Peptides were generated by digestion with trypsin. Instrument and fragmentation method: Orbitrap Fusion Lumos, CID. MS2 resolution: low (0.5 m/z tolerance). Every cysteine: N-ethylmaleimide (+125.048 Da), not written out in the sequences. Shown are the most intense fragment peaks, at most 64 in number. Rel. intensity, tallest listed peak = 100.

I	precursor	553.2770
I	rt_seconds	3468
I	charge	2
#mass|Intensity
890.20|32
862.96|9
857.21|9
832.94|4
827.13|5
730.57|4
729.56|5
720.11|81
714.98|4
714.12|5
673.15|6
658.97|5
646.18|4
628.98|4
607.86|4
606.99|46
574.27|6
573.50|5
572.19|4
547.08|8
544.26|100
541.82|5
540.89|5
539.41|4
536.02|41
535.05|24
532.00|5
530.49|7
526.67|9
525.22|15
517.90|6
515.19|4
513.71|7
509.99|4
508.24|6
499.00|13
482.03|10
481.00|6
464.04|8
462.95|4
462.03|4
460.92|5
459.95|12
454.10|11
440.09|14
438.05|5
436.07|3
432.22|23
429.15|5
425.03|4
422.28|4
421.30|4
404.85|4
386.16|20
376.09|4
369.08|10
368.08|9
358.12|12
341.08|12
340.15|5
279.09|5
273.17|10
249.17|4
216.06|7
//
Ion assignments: y3 (459.95); y4 (606.99); y5 (720.11); y7 (890.20); b2 (216.06); b4 (386.16); b5 (499.00); b6 (646.18); b4-H2O (368.08); b4-NH3 (369.08); b5-H2O (481.00); b5-NH3 (482.03); b7-NH3 (857.21); precursor-H2O++ (544.26); y4 13C (607.86)
Plausible peptides:
* TNGILFCGR - 95%
Intensity explained: 50%
Bonds covered: 4 of 8
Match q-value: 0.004
Measured neutral mass: 1104.539 Da